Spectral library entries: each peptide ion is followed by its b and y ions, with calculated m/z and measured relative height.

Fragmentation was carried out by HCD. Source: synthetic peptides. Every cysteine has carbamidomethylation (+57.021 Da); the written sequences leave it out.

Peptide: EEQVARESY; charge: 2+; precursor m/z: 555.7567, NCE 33
[
182.081 <186> [y1]
259.092 <74> [b2]
269.113 <91> [y2]
357.182 <26> [b6(2+)]
362.685 <9> [y6(2+)]
387.151 <89> [b3]
398.156 <6> [y3]
421.704 <3> [b7(2+)]
426.714 <7> [y7(2+)]
486.219 <10> [b4]
554.257 <234> [y4]
625.294 <1000> [y5]
713.358 <22> [b6]
724.362 <601> [y6]
842.400 <32> [b7]
852.421 <379> [y7]
929.432 <34> [b8]
981.464 <27> [y8]
]

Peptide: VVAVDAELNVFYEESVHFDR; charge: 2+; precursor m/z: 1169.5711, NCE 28
[
175.119 <473> [y1]
270.181 <1000> [b3]
437.214 <297> [y3]
484.277 <191> [b5]
574.273 <512> [y4]
684.356 <531> [b7]
797.440 <175> [b8]
911.483 <192> [b9]
1010.552 <291> [b10]
1018.459 <559> [y8]
1181.522 <507> [y9]
1328.591 <685> [y10]
1541.702 <213> [y12]
]

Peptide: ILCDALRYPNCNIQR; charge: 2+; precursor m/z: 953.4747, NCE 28
[
175.119 <195> [y1]
227.175 <42> [b2]
303.178 <35> [y2]
387.206 <26> [b3]
416.262 <24> [y3]
573.270 <69> [b5]
667.343 <36> [y10(2+)]
686.354 <26> [b6]
702.862 <1000> [y11(2+)]
760.375 <71> [y12(2+)]
840.391 <75> [y13(2+)]
842.455 <99> [b7]
896.933 <38> [y14(2+)]
901.431 <253> [y7]
1005.519 <77> [b8]
1064.494 <188> [y8]
1216.614 <30> [b10]
1490.688 <41> [b12]
1603.772 <49> [b13]
1731.831 <115> [b14]
]

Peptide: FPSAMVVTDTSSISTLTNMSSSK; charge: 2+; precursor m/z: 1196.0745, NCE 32
[
147.113 <87> [y1]
245.128 <191> [b2]
321.177 <257> [y3]
332.160 <327> [b3]
403.198 <214> [b4]
408.209 <436> [y4]
534.238 <709> [b5]
539.249 <212> [y5]
633.307 <889> [b6]
653.292 <600> [y6]
732.375 <421> [b7]
754.340 <949> [y7]
867.424 <462> [y8]
968.472 <288> [y9]
1055.504 <930> [y10]
1168.588 <296> [y11]
1255.620 <419> [y12]
1342.652 <409> [y13]
1443.700 <489> [y14]
1558.726 <354> [y15]
1659.774 <1000> [y16]
1758.843 <779> [y17]
1857.911 <335> [y18]
]

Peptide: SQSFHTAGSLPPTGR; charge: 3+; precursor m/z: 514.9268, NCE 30
[
175.119 <72> [y1]
215.624 <73> [y4(2+)]
216.098 <115> [b2]
264.150 <774> [y5(2+)]
333.188 <34> [y3]
430.241 <535> [y4]
527.294 <1000> [y5]
547.291 <16> [y11(2+)]
587.257 <50> [b5]
640.378 <13> [y6]
656.320 <17> [b13(2+)]
664.341 <46> [y13(2+)]
688.305 <78> [b6]
759.342 <17> [b7]
784.431 <62> [y8]
816.363 <61> [b8]
855.468 <18> [y9]
903.396 <220> [b9]
956.516 <38> [y10]
1016.480 <76> [b10]
]

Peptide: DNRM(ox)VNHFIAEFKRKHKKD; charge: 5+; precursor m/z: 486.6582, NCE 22
[
134.045 <284> [y1]
262.140 <27> [y2]
264.150 <18> [y4(2+)]
267.110 <21> [b4(2+)]
362.889 <1000> [y8(3+)]
373.666 <37> [b6(2+)]
406.248 <31> [y6(2+)]
429.582 <42> [y10(3+)]
442.196 <73> [b7(2+)]
467.277 <94> [y11(3+)]
515.730 <86> [b8(2+)]
516.300 <163> [y12(3+)]
543.830 <88> [y8(2+)]
561.986 <179> [y13(3+)]
572.272 <90> [b9(2+)]
600.001 <75> [y14(3+)]
607.790 <77> [b10(2+)]
643.870 <158> [y10(2+)]
672.312 <294> [b11(2+)]
746.325 <33> [b6]
]

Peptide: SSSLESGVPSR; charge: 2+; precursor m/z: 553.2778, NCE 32
[
175.071 <114> [b2]
175.119 <56> [y1]
258.150 <16> [y5(2+)]
262.103 <113> [b3]
262.151 <22> [y2]
359.204 <603> [y3]
366.188 <8> [y7(2+)]
375.187 <47> [b4]
422.730 <11> [y8(2+)]
458.272 <70> [y4]
466.246 <5> [y9(2+)]
504.230 <32> [b5]
515.294 <374> [y5]
591.262 <10> [b6]
602.326 <1000> [y6]
648.284 <13> [b7]
731.368 <930> [y7]
747.352 <15> [b8]
844.452 <198> [y8]
931.484 <178> [y9]
1018.516 <8> [y10]
]

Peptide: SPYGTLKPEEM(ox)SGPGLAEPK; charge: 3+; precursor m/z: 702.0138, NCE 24
[
147.113 <27> [y1]
185.092 <604> [b2]
244.166 <671> [y2]
348.155 <361> [b3]
356.205 <207> [y7(2+)]
373.208 <61> [y3]
374.205 <12> [b7(2+)]
384.716 <61> [y8(2+)]
405.177 <156> [b4]
428.232 <37> [y9(2+)]
444.245 <97> [y4]
487.253 <18> [b9(2+)]
501.750 <73> [y10(2+)]
506.225 <124> [b5]
551.774 <48> [b10(2+)]
557.329 <22> [y5]
566.271 <37> [y11(2+)]
614.351 <49> [y6]
619.309 <138> [b6]
625.292 <135> [b11(2+)]
668.808 <63> [b12(2+)]
679.319 <339> [y13(2+)]
697.319 <144> [b13(2+)]
711.404 <378> [y7]
743.366 <245> [y14(2+)]
747.404 <94> [b7]
768.425 <198> [y8]
774.356 <37> [b15(2+)]
799.908 <252> [y15(2+)]
830.898 <33> [b16(2+)]
850.432 <266> [y16(2+)]
855.457 <212> [y9]
866.417 <39> [b17(2+)]
878.943 <1000> [y17(2+)]
930.938 <58> [b18(2+)]
960.475 <665> [y18(2+)]
973.499 <35> [b9]
1002.492 <44> [y10]
1009.001 <13> [y19(2+)]
1102.542 <38> [b10]
1131.535 <10> [y11]
1249.577 <19> [b11]
1336.609 <12> [b12]
1357.630 <116> [y13]
1393.630 <29> [b13]
]

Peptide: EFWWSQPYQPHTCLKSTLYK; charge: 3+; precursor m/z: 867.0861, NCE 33
[
147.113 <135> [y1]
277.118 <425> [b2]
310.176 <263> [y2]
463.198 <394> [b3]
524.308 <91> [y4]
611.340 <133> [y5]
674.358 <334> [y11(2+)]
738.387 <97> [y12(2+)]
739.435 <80> [y6]
868.445 <1000> [y14(2+)]
975.991 <497> [y16(2+)]
1069.030 <144> [y17(2+)]
1113.597 <134> [y9]
1347.709 <691> [y11]
]

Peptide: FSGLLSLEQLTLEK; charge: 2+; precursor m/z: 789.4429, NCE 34
[
147.113 <465> [y1]
235.108 <394> [b2]
276.155 <103> [y2]
292.129 <710> [b3]
389.239 <229> [y3]
405.213 <276> [b4]
490.287 <555> [y4]
518.297 <103> [b5]
603.371 <240> [y5]
672.393 <222> [y12(2+)]
731.430 <159> [y6]
860.472 <411> [y7]
973.556 <344> [y8]
1060.589 <1000> [y9]
1173.672 <250> [y10]
1431.773 <129> [b13]
]

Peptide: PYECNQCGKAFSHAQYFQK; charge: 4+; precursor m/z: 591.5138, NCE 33
[
147.113 <1000> [y1]
261.123 <754> [b2]
275.171 <296> [y2]
390.166 <367> [b3]
422.240 <461> [y3]
461.233 <398> [y7(2+)]
504.749 <171> [y8(2+)]
527.219 <166> [b13(3+)]
550.197 <245> [b4]
550.898 <126> [b14(3+)]
578.283 <265> [y9(2+)]
585.303 <603> [y4]
593.584 <865> [b15(3+)]
605.286 <277> [y15(3+)]
613.801 <485> [y10(2+)]
647.938 <288> [b16(3+)]
658.630 <263> [y16(3+)]
664.240 <148> [b5]
701.644 <294> [y17(3+)]
706.359 <333> [y12(2+)]
713.362 <450> [y5]
721.795 <143> [b12(2+)]
755.998 <469> [y18(3+)]
784.399 <865> [y6]
786.375 <552> [y13(2+)]
792.298 <123> [b6]
825.843 <121> [b14(2+)]
889.872 <228> [b15(2+)]
907.426 <407> [y15(2+)]
921.458 <309> [y7]
971.404 <147> [b16(2+)]
987.441 <408> [y16(2+)]
1008.490 <328> [y8]
1155.558 <210> [y9]
1226.595 <162> [y10]
]

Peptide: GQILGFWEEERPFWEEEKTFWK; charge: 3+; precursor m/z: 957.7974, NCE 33
[
147.113 <49> [y1]
186.087 <1000> [b2]
299.171 <371> [b3]
333.192 <167> [y2]
412.255 <24> [b4]
480.261 <100> [y3]
581.308 <101> [y4]
616.345 <15> [b6]
709.403 <41> [y5]
838.446 <31> [y6]
841.920 <15> [y12(2+)]
906.441 <27> [y13(2+)]
967.488 <15> [y7]
970.963 <31> [y14(2+)]
1035.484 <40> [y15(2+)]
1096.531 <18> [y8]
1128.523 <89> [y16(2+)]
1202.058 <32> [y17(2+)]
1230.568 <142> [y18(2+)]
1282.610 <14> [y9]
1287.110 <56> [y19(2+)]
1526.731 <18> [y11]
]

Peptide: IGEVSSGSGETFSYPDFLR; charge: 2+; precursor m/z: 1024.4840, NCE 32
[
171.113 <369> [b2]
175.119 <312> [y1]
288.203 <70> [y2]
300.155 <874> [b3]
399.224 <101> [b4]
435.271 <527> [y3]
550.298 <50> [y4]
630.309 <125> [b7]
647.351 <1000> [y5]
810.414 <265> [y6]
897.446 <440> [y7]
1044.515 <285> [y8]
1145.563 <318> [y9]
1274.605 <101> [y10]
1331.627 <325> [y11]
1418.659 <261> [y12]
1475.680 <381> [y13]
1562.712 <292> [y14]
1649.744 <461> [y15]
]